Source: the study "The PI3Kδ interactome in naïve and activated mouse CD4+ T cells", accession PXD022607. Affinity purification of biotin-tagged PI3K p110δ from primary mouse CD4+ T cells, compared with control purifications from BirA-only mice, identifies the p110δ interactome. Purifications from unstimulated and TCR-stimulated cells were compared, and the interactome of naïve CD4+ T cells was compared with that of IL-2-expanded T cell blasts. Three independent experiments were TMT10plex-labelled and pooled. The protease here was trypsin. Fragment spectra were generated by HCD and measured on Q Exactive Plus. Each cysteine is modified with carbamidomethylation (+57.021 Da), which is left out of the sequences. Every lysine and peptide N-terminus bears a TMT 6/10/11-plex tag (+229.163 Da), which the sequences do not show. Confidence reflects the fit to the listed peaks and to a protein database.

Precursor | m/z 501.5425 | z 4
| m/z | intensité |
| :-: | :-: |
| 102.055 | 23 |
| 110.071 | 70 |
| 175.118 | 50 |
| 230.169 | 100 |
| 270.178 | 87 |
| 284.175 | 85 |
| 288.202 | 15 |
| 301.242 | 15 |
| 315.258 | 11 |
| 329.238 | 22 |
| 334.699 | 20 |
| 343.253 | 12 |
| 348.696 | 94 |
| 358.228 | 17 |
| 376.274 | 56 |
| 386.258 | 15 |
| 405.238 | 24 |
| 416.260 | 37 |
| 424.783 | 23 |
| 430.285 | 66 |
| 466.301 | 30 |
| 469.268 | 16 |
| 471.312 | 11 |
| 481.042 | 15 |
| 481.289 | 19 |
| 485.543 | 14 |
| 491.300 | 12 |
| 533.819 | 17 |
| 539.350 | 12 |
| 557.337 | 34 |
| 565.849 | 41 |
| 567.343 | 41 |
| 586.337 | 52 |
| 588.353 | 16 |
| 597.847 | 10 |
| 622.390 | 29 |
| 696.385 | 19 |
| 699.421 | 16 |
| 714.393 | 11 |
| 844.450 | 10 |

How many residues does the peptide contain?
Residue count: 11.

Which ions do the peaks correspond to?
376.274: y1
491.300: y2
424.783: y3^2
533.819: y5^2
597.847: y6^2
329.238: b1
430.285: b2
567.343: b3
284.175: b3^2
696.385: b4
348.696: b4^2
405.238: b5^2
469.268: b6^2
565.849: y6-64^2
301.242: a1
539.350: a3
485.543: precursor-64^4
102.055: E immonium
110.071: H immonium
230.169: whole tag

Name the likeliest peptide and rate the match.
VTHELQAM[+15.9949]KDK
Chance of being right: 0.99

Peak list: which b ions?
b1, b2, b3, b4, b5 and b6.

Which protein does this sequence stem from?
26S proteasome regulatory subunit 6A (Psmc3, O88685), residues 65 to 75.

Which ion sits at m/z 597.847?
The ion y6^2 gives the peak at m/z 597.847; it corresponds to the last 6 residues (QAMKDK), charge 2+.

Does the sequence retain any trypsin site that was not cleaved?
1 in total, after K9.